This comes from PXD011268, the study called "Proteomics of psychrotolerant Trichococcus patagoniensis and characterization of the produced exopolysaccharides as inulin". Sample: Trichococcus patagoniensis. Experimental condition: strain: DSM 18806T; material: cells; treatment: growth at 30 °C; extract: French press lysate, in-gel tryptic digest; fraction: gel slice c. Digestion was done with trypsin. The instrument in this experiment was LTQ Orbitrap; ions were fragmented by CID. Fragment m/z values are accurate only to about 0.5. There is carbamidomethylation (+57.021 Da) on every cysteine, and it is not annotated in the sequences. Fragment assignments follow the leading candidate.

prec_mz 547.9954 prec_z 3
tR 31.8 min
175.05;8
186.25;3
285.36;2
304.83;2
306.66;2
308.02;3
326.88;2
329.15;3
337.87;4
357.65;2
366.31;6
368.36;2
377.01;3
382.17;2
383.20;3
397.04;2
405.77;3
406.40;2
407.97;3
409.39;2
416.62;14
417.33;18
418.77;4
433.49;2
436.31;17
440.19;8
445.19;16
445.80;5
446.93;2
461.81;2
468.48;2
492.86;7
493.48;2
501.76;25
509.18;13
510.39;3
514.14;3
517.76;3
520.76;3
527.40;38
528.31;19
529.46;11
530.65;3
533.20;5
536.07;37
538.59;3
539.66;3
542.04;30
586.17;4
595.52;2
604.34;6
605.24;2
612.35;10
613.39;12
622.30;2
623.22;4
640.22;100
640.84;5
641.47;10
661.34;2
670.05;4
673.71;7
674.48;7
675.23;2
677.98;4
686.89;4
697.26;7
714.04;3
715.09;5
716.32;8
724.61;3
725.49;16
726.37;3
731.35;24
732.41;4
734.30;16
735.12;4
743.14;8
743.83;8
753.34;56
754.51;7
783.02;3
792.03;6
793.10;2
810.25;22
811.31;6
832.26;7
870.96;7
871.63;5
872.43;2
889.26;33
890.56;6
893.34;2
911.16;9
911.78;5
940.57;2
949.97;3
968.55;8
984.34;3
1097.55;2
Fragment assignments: [(175.05, "y1 +R"), (731.35, "y6"), (832.26, "y7 +T"), (416.62, "y7++"), (889.26, "y8 +G"), (445.19, "y8++"), (501.76, "y9++ +L"), (743.14, "y14++"), (440.19, "b4"), (527.40, "b5 +S"), (640.22, "b6 +L"), (753.34, "b7 +L"), (810.25, "b8 +G"), (968.55, "b10 +TG"), (613.39, "b12++ +KE"), (436.31, "y8-H2O++"), (509.18, "b5-H2O"), (725.49, "b14-H2O++"), (612.35, "a6"), (734.30, "b14++ or y14-H2O++"), (542.04, "prec-H2O+++"), (732.41, "y6 isotope"), (754.51, "b7 isotope"), (811.31, "b8 isotope")]
Match: RLGISLLGTGKELER - 99%
Mods: none
Elemental formula: C71H128N22O22
Calculated monoisotopic mass: 1640.9574 Da
Precursor error: +4.3 ppm
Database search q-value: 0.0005
Taxon: Trichococcus patagoniensis